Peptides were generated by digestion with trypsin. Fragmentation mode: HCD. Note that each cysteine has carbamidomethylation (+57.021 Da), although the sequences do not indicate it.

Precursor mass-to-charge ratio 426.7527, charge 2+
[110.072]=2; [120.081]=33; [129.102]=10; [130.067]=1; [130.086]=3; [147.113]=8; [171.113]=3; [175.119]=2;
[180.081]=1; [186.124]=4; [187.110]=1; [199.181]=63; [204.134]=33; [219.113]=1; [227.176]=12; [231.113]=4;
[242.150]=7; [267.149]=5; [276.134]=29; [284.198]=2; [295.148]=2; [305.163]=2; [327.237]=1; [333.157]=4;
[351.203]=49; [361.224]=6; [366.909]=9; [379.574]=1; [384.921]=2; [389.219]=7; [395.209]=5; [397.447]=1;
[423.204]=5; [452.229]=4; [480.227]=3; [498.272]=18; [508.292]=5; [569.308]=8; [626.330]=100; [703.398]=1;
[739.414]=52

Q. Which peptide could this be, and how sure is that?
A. ILGAFFGK
Est. probability: 99%

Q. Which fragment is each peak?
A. 120.081: immonium F, 129.102: y1-H2O, 130.086: y1-NH3, 147.113: y1, 171.113: internal-LG, 186.124: y2-H2O, 187.110: y2-NH3, 199.181: a2, 204.134: y2, 219.113: internal-AF, 227.176: b2, 242.150: internal-LGA, 276.134: internal-GAF, 284.198: b3, 351.203: y3, 389.219: internal-LGAF, 423.204: internal-GAFF, 498.272: y4, 569.308: y5, 626.330: y6, 739.414: y7